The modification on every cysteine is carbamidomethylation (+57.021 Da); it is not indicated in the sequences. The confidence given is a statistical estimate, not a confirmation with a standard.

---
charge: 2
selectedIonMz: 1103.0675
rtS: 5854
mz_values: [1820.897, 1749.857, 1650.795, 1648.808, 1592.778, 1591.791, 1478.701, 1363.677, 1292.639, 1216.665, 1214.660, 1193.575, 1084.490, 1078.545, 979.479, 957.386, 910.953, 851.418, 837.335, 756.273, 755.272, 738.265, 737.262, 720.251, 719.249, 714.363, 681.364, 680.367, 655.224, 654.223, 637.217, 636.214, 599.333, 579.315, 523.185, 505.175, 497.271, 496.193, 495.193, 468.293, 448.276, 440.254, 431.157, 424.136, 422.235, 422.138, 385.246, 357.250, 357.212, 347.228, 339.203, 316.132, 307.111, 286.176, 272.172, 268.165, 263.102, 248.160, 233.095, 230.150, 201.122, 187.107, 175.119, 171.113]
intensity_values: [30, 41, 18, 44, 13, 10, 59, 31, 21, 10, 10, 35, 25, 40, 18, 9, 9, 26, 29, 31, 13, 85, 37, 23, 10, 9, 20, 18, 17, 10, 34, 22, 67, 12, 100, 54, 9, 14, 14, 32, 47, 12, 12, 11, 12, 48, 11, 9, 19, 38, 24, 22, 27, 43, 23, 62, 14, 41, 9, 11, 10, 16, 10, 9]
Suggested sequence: VSVVATGIDAVDVQHDMPVPR, 0.99
PTMs: none | Elemental formula: C95H157N27O31S | Calculated mass: 2204.1260 Da | Mass error: -2.5 ppm | Share of listed intensity explained: 40% | Cleavages seen: 18 of 20 | Protein: Cell division protein FtsZ (ftsZ, Q5LU54) | Residues: 312-332 | Protein's organism: Ruegeria pomeroyi | Order not fixed by the main ion series: V1-S2, P18-V19
What each peak is:
| m/z | ion |
|---|---|
| 175.119 | y1+ |
| 272.172 | y2+ |
| 468.293 | y4+ |
| 599.333 | y5+ |
| 714.363 | y6+ |
| 851.418 | y7+ |
| 979.479 | y8+ |
| 1078.545 | y9+ |
| 1193.575 | y10+ |
| 1292.639 | y11+ |
| 1363.677 | y12+ |
| 1478.701 | y13+ |
| 1591.791 | y14+ |
| 1648.808 | y15+ |
| 1749.857 | y16+ |
| 1820.897 | y17+ |
| 910.953 | y17++ |
| 187.107 | b2+ |
| 286.176 | b3+ |
| 385.246 | b4+ |
| 268.165 | b3-H2O+ |
| 357.250 | a4+ |
| 357.212 | internal-SVVA |

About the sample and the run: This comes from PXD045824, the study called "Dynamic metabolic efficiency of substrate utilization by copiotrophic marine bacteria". The study covers Alteromonas macleodii and Ruegeria pomeroyi DSS-3. Enzyme: trypsin. Instrument used: Orbitrap Fusion.